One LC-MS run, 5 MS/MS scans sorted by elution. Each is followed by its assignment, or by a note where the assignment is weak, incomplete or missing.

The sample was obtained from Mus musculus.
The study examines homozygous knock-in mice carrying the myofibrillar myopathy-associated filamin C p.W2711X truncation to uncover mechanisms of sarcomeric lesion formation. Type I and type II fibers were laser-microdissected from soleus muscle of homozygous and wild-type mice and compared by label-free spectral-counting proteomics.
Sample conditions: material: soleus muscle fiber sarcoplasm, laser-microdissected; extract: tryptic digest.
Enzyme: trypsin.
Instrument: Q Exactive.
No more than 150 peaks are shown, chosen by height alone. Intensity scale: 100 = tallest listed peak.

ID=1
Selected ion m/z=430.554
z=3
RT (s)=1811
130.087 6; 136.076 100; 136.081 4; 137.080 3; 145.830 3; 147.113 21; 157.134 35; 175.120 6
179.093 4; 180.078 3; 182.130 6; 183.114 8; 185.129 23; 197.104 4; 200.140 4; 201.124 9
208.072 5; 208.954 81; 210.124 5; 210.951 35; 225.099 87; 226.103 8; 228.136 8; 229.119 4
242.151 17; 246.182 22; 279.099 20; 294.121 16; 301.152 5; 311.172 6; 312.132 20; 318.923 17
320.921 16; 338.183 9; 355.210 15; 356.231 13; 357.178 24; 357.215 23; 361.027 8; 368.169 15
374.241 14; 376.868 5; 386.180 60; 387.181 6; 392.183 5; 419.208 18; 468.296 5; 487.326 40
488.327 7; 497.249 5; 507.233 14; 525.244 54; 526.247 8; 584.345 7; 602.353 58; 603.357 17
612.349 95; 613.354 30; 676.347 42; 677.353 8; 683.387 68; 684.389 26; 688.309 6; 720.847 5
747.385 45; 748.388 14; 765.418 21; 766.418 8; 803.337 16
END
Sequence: SHSGK[Formyl]YDLQVK, probability 90%
Share of listed intensity explained: 49%; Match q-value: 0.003; Measured neutral mass: 1288.640 Da
Assignments: 130.087 y1-NH3, 136.076 immonium Y, 137.080 immonium Y iso1, 147.113 y1, 197.104 a2, 200.140 int. QV-CO, 201.124 int. DL-CO, 225.099 b2, 226.103 b2 iso1, 228.136 int. QV, 229.119 int. DL, 242.151 int. LQ, 246.182 y2, 279.099 int. YD, 294.121 b3-H2O, 301.152 int. SGK[Formyl], 312.132 b3, 356.231 y3-H2O, 357.178 int. DLQ, 357.215 y3-NH3, 374.241 y3, 392.183 int. YDL, 487.326 y4, 488.327 y4 iso1, 497.249 a5, 507.233 b5-H2O, 525.244 b5, 526.247 b5 iso1, 584.345 y5-H2O, 602.353 y5, 603.357 y5 iso1, 688.309 b6, 765.418 y6, 766.418 y6 iso1, 803.337 b7

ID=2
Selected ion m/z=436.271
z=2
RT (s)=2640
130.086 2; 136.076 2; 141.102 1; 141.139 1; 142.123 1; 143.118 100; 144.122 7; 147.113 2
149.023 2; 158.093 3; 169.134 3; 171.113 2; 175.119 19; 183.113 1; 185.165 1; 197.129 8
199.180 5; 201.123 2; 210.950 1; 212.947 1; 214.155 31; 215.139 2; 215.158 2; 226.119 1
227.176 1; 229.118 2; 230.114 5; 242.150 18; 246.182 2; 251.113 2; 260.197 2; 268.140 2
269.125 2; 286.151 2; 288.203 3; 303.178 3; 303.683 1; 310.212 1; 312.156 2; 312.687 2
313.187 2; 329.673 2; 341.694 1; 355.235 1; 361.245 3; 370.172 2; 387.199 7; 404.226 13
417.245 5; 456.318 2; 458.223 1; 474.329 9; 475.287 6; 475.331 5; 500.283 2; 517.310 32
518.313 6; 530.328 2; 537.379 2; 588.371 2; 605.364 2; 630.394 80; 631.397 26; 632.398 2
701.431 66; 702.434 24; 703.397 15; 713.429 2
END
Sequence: [Carbamidomethyl]-IAIITQR, probability 85%
Share of listed intensity explained: 82%; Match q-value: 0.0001; Measured neutral mass: 870.527 Da
Assignments: 143.118 a1, 144.122 a1 iso1, 158.093 y1-NH3, 171.113 b1, 175.119 y1, 197.129 int. IT-H2O, 199.180 int. II-CO, 214.155 a2, 215.139 int. IT, 215.158 a2 iso1, 227.176 int. II, 230.114 int. TQ, 242.150 b2, 286.151 y2-NH3, 303.178 y2, 355.235 b3, 387.199 y3-NH3, 404.226 y3, 500.283 y4-NH3, 517.310 y4, 518.313 y4 iso1, 630.394 y5, 631.397 y5 iso1, 632.398 y5 iso2, 701.431 y6, 702.434 y6 iso1

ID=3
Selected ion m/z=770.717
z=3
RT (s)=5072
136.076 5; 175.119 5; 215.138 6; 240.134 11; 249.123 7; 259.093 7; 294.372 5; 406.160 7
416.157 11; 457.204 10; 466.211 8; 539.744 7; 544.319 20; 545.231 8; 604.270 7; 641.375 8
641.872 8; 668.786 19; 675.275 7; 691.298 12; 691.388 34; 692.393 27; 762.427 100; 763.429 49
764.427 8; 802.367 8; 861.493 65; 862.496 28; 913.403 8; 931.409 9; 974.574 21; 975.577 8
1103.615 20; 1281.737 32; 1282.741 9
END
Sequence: [Carbamidomethyl]-SERDEKEFEELVAFIQQR, probability 70%
Measured neutral mass: 2309.129 Da
Assignments: 175.119 y1, 259.093 int. EE, 406.160 int. EFE, 457.204 b7-H2O^2, 466.211 b7^2, 539.744 b8^2, 544.319 y4, 545.231 b4, 604.270 b9^2, 668.786 b10^2, 691.388 y5, 692.393 y5 iso1, 762.427 y6, 763.429 y6 iso1, 764.427 y6 iso2, 802.367 b6, 861.493 y7, 862.496 y7 iso1, 913.403 b7-H2O, 931.409 b7, 974.574 y8, 975.577 y8 iso1, 1103.615 y9

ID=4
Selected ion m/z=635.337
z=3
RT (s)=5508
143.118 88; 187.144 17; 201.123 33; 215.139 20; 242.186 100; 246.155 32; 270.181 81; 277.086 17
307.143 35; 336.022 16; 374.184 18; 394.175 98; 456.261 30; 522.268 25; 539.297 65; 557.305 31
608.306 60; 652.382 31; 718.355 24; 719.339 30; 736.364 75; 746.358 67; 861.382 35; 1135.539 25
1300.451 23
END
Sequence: [Carbamidomethyl]-LVWTLVDANVQTLSC[Carbamidomethyl]K, probability 70%
Measured neutral mass: 1902.989 Da
Assignments: 143.118 a1, 187.144 int. TL-CO, 201.123 int. LS, 215.139 int. TL, 242.186 a2, 270.181 b2, 307.143 y2, 394.175 y3, 456.261 b3, 539.297 b4-H2O, 557.305 b4, 608.306 y5, 652.382 b5-H2O, 718.355 y6-H2O, 719.339 y6-NH3, 736.364 y6, 1135.539 y10

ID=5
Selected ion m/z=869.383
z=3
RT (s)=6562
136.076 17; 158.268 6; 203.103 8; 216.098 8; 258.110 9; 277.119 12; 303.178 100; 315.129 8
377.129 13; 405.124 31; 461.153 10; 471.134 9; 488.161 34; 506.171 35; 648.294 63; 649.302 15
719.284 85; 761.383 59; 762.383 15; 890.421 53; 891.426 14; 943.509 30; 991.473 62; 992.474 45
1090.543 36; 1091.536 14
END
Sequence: C[Carbamidomethyl]N[Ammonia-loss]FTNVQETYFEVTELTEDQR, probability 40%
Measured neutral mass: 2605.127 Da
Assignments: 136.076 immonium Y, 216.098 int. TN, 258.110 int. QE, 277.119 int. FE, 303.178 y2, 377.129 a3, 405.124 b3, 488.161 b4-H2O, 506.171 b4, 648.294 y5, 649.302 y5 iso1, 719.284 b6, 761.383 y6, 762.383 y6 iso1, 890.421 y7, 891.426 y7 iso1, 991.473 y8, 992.474 y8 iso1, 1090.543 y9